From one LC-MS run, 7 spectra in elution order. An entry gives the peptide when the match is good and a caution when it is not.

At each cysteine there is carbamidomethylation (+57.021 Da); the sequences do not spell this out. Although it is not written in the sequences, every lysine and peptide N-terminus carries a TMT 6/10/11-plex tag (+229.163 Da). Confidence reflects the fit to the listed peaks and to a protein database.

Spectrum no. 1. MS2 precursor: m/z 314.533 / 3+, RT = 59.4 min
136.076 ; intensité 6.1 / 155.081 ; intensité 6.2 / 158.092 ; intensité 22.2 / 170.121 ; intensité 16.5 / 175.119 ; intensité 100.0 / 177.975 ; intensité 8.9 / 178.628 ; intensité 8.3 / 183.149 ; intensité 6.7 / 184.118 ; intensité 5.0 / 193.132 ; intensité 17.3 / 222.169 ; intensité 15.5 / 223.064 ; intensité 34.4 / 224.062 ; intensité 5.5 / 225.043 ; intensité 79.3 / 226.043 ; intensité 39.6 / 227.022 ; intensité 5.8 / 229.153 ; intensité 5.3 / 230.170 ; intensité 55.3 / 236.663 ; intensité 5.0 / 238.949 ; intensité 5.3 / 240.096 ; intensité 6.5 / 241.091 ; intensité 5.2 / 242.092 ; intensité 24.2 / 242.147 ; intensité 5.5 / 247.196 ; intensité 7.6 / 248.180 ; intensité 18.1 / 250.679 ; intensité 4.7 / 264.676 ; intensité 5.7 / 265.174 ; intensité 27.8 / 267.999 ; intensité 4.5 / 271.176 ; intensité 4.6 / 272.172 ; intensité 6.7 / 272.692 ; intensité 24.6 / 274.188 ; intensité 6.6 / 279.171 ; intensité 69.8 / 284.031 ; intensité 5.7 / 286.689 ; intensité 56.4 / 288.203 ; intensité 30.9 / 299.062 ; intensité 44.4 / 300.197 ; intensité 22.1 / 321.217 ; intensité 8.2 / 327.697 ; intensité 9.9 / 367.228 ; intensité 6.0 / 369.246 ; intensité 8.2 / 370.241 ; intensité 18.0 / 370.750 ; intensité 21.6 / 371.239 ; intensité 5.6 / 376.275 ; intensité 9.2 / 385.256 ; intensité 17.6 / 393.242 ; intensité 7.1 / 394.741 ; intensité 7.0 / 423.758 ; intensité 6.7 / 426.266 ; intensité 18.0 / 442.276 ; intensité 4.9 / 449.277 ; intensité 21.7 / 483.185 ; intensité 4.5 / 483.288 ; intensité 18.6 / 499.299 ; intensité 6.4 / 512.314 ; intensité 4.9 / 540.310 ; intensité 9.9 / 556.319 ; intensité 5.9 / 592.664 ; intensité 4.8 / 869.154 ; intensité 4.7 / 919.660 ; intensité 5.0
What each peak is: y1-NH3 at 158.092 | y1 at 175.119 | y3^2 at 193.132 | cleaved tag at 230.170 | b3-NH3^2 at 242.147 | y2-NH3 at 271.176 | b4^2 at 279.171 | y2 at 288.203 | b5^2 at 327.697 | y3 at 385.256 | b2-NH3 at 426.266 | y4 at 442.276 | b3-NH3 at 483.288 | y5 at 499.299 | b4-NH3 at 540.310
Candidates:
1) GRGGPLR	90%

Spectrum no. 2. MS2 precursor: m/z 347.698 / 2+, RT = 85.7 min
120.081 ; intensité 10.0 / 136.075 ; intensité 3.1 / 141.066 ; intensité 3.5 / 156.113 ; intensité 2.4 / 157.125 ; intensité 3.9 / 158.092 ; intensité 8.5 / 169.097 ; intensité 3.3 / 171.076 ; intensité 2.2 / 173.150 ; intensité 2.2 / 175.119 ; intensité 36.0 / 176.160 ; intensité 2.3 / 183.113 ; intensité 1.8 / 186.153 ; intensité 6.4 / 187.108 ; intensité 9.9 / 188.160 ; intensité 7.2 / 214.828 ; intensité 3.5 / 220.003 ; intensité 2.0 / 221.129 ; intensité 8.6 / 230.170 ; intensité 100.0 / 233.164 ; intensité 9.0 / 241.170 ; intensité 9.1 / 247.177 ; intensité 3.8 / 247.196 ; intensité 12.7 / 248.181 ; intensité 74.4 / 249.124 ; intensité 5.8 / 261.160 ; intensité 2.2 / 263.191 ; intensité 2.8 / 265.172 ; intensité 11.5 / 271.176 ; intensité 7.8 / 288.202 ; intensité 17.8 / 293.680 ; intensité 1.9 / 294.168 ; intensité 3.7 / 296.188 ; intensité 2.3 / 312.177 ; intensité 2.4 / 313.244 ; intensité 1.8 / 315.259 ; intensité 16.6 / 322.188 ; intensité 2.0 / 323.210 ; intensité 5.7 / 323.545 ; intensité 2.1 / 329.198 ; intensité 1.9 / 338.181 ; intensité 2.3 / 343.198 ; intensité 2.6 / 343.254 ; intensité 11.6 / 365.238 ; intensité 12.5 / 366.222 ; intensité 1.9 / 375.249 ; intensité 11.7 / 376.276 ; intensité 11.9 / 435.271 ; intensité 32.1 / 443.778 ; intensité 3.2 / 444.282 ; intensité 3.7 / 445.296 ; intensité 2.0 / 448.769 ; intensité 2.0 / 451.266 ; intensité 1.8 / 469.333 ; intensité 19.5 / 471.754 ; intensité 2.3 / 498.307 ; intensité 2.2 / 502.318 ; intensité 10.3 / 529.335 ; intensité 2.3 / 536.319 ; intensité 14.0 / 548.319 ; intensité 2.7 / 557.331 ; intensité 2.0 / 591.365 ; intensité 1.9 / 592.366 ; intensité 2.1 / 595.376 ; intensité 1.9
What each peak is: nothing assigned
Candidates: no reliable match

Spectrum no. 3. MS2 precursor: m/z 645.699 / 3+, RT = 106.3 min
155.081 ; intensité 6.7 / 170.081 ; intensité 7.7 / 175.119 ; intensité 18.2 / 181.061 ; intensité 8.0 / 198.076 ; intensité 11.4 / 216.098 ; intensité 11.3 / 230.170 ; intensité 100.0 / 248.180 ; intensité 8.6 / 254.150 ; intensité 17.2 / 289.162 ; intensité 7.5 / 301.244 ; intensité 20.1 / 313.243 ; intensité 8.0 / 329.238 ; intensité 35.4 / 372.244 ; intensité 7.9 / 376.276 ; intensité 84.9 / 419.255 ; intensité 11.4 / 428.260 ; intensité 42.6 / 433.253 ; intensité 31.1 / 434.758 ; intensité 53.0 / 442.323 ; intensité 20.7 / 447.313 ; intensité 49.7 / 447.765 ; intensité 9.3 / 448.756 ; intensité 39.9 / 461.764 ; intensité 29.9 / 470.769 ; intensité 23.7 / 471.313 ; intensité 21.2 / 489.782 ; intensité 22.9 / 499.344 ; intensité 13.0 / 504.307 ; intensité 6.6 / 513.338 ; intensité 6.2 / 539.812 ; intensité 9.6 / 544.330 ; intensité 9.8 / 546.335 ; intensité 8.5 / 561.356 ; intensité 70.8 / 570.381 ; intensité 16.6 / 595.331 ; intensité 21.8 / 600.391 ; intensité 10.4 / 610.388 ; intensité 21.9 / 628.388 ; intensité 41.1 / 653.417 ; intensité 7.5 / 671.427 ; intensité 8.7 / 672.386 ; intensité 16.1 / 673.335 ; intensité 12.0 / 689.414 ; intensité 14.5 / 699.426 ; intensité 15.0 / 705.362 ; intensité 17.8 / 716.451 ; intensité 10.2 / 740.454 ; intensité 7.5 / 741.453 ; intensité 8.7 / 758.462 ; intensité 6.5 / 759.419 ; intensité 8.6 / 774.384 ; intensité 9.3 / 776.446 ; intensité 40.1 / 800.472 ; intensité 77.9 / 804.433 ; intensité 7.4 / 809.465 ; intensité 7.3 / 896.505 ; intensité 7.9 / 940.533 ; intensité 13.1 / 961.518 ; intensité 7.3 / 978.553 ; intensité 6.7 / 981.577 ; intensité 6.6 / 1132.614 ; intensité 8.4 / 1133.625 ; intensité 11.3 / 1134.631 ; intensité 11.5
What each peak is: nothing assigned
Candidates: unidentified

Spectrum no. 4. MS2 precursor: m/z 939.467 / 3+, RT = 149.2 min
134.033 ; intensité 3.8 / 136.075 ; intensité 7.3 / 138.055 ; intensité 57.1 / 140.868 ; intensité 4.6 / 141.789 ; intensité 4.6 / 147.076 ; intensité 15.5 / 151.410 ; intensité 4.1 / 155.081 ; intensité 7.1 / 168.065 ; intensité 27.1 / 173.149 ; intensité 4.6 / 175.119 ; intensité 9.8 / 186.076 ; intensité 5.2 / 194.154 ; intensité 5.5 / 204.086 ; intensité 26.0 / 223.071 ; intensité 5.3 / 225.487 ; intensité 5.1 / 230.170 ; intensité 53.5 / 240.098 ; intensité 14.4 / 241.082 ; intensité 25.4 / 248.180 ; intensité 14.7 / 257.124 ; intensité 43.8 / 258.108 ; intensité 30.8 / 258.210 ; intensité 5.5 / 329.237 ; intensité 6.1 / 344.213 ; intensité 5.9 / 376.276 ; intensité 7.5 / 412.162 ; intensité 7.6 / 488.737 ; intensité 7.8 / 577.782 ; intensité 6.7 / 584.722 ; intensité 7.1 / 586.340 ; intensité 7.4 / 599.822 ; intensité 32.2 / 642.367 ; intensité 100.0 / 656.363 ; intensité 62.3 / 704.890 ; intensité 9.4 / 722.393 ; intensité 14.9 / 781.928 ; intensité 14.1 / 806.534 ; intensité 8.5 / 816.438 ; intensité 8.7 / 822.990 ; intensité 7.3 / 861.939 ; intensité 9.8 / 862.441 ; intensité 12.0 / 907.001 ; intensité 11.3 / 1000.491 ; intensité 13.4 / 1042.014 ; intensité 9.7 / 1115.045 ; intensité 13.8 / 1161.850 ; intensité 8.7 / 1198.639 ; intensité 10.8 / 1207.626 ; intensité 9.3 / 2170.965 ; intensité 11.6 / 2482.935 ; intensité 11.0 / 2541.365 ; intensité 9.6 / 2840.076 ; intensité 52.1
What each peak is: imm(Y) at 136.075 | y1 at 147.076 | cleaved tag at 230.170 | y2-H2O at 257.124 | y2-NH3 at 258.108 | b1 at 344.213 | int PPGC at 412.162 | b3 at 586.340 | b8^2 at 599.822 | b9^2 at 656.363 | b10^2 at 704.890 | b12^2 at 781.928 | b13^2 at 861.939 | b13^2 isotope at 862.441 | b15^2 at 1000.491 | b16-H2O^2 at 1042.014 | b17^2 at 1115.045 | b8 at 1198.639
Candidates:
1) NLENIRDNLPPGCYNTQALEQQ	90%

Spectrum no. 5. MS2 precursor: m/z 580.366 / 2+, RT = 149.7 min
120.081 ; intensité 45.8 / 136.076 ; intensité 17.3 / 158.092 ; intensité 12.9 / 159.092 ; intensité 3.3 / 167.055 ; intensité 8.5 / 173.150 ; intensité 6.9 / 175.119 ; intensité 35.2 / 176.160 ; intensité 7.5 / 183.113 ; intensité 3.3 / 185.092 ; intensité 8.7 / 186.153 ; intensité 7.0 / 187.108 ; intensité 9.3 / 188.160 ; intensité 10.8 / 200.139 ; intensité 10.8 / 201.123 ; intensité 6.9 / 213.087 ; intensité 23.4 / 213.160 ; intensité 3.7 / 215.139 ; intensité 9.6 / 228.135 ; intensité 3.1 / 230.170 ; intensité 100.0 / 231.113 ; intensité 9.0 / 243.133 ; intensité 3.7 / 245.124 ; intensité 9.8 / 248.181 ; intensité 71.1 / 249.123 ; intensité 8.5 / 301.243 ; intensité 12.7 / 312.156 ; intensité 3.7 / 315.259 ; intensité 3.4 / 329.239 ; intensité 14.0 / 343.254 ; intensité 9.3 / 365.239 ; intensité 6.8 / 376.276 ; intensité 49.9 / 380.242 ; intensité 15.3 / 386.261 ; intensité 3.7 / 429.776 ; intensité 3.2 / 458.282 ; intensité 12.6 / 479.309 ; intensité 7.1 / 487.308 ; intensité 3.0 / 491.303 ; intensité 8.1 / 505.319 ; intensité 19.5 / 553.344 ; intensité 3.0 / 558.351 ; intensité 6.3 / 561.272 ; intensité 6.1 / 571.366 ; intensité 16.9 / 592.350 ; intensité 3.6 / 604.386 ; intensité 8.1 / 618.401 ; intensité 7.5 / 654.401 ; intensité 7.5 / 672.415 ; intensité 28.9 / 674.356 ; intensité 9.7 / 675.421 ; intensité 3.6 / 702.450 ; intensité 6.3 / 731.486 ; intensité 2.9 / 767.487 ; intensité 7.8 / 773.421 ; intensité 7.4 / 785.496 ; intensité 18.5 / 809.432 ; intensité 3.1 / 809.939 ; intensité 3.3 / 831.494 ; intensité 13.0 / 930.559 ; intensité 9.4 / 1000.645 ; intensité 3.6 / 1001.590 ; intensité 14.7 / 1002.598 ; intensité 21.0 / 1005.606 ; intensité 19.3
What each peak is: y1-NH3 at 158.092 | y1 at 175.119 | cleaved tag at 230.170 | y2-NH3 at 245.124 | a1 at 301.243 | b1 at 329.239 | b2 at 458.282 | b3 at 571.366 | b4-H2O at 654.401 | b4 at 672.415 | y6 at 702.450 | b5-H2O at 767.487 | b5 at 785.496 | y7 at 831.494
Candidates:
1) VELTLISR	85%

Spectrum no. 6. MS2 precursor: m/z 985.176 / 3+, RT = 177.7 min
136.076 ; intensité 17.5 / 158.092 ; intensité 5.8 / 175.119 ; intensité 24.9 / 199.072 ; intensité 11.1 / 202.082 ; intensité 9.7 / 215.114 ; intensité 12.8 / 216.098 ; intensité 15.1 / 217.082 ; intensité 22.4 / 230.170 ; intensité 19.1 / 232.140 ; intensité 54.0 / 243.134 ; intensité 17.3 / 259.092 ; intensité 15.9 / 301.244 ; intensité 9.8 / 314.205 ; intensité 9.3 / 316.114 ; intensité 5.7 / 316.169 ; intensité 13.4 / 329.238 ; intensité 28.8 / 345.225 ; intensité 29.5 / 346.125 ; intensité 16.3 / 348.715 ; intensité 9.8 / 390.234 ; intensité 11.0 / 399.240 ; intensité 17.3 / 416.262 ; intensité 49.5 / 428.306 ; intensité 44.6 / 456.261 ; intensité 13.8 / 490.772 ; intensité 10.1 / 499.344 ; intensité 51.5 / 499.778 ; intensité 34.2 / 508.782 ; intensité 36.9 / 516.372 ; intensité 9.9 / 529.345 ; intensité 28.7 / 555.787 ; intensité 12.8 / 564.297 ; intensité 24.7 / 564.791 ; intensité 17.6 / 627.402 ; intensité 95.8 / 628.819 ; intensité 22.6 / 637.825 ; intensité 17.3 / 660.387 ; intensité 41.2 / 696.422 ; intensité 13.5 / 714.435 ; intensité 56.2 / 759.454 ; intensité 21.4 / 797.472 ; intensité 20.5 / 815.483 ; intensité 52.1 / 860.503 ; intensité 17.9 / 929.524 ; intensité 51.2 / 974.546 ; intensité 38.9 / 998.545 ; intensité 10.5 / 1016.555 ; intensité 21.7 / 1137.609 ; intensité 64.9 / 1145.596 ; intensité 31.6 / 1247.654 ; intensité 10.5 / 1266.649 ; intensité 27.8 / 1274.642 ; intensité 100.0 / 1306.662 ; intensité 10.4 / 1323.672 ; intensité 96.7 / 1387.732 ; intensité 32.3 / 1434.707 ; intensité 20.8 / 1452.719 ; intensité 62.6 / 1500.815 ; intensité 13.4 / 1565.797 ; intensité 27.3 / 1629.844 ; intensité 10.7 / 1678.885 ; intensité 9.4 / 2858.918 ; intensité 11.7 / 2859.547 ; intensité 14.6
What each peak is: nothing assigned
Candidates: no confident match
Several fragments fit a peptide of similar m/z: VVAQSTNSEEIIEGEYNTVMLAIGR (3+, m/z 984.85): y1 at 175.119 | y2 at 232.140 | y3 at 345.225 | y4 at 416.262 | b2 at 428.306 | b3 at 499.344 | y5 at 529.345 | b4 at 627.402 | y6 at 660.387 | b5 at 714.435 | y7 at 759.454 | b6 at 815.483 | y8 at 860.503 | b7 at 929.524 | y9 at 974.546 | b8 at 1016.555 | y10 at 1137.609 | b9 at 1145.596 | y11 at 1266.649 | b10 at 1274.642 | y12 at 1323.672 | b11 at 1387.732 | y13 at 1452.719 | b12 at 1500.815 | y14 at 1565.797 | b13 at 1629.844 | y15 at 1678.885

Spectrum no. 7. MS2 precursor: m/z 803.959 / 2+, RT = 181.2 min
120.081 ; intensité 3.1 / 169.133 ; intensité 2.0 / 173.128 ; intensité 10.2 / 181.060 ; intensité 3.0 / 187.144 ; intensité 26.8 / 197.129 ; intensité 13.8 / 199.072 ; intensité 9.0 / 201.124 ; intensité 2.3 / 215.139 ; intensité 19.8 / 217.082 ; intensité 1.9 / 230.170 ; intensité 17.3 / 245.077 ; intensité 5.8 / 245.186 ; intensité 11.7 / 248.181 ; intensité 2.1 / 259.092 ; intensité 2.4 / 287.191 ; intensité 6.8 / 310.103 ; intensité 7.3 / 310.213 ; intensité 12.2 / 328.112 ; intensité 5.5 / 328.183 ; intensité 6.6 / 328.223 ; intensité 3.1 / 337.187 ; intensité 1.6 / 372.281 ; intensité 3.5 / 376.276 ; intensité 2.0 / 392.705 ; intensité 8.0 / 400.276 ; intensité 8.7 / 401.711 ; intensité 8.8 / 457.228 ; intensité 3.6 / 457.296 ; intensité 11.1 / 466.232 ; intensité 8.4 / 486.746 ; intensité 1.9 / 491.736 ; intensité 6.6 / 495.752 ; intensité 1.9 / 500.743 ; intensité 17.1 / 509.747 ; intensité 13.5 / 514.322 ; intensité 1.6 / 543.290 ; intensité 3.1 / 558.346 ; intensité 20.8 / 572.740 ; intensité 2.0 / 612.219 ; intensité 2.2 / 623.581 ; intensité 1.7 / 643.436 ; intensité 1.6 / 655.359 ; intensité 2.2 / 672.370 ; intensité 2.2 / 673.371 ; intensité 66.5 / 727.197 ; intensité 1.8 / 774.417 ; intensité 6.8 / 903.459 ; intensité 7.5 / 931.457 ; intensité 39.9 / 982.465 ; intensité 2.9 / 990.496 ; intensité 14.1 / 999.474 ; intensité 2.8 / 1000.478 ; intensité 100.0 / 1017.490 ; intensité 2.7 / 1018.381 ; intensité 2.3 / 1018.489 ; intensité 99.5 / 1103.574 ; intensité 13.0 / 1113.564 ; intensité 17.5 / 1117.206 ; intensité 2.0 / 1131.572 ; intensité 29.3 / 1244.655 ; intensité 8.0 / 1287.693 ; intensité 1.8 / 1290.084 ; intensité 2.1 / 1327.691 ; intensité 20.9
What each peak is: nothing assigned
Candidates: not identified

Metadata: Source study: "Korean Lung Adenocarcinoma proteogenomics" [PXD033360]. Species of origin: Homo sapiens. Experimental condition: material: lung tissue; clinical group: never-smoker lung adenocarcinoma without EGFR or ALK alteration; extract: tryptic peptides, high-pH reversed-phase fraction, global proteome; fraction: 8. The peptides result from digestion with trypsin. Tandem mass spectra were obtained on Q Exactive by means of HCD fragmentation.